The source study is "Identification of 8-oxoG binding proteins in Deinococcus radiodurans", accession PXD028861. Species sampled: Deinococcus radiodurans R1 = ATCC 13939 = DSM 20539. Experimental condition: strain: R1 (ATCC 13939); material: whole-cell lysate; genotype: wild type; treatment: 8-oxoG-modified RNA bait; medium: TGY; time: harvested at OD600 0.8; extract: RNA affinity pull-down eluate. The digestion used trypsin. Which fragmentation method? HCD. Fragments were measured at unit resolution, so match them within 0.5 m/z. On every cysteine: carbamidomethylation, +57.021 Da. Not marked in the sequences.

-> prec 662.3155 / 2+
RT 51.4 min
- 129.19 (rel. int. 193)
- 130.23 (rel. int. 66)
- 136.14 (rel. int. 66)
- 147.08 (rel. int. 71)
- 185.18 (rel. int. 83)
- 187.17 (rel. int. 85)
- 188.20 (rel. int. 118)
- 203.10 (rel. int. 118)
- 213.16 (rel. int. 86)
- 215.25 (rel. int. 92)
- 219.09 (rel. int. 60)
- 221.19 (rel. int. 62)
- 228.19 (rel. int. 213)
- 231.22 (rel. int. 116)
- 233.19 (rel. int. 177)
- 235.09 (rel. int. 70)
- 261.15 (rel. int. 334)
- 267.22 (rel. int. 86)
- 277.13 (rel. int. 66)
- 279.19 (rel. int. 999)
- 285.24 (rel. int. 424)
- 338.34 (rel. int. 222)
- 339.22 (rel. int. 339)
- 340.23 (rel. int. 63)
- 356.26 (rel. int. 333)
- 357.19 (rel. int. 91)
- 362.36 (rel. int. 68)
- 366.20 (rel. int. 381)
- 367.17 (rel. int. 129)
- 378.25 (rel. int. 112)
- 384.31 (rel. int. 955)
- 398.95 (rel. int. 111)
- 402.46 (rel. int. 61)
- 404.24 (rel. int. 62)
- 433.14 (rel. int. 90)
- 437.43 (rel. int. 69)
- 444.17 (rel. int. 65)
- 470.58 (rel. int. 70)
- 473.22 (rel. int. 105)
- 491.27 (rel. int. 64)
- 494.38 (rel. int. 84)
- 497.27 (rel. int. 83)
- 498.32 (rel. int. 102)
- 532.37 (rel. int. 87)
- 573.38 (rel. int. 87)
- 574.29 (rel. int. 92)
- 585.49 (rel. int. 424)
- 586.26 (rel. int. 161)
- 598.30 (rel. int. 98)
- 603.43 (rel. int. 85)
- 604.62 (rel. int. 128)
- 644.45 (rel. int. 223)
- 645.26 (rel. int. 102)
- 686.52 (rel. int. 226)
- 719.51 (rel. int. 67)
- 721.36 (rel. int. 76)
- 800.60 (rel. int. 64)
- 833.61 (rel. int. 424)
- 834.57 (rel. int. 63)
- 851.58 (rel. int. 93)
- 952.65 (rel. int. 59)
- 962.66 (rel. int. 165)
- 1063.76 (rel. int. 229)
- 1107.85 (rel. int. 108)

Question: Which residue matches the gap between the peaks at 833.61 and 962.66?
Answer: The spacing comes out at 129.05. That corresponds to glutamate (E), residue mass 129.04.

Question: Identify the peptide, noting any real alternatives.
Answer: METEFTPGNVAK
Conf.: 99%

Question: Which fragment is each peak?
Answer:
585.49,y6+
686.52,y7+
833.61,y8+
962.66,y9+
1063.76,y10+
532.37,y10++
261.15,b2+
362.36,b3+
491.27,b4+
129.19,y1-H2O+
473.22,b4-H2O+
721.36,b6-H2O+
233.19,a2+
834.57,y8+ isotope

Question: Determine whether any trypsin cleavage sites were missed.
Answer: No missed sites.

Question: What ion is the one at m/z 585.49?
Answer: m/z 585.49 = y6+; the last 6 residues (PGNVAK), charge 1+.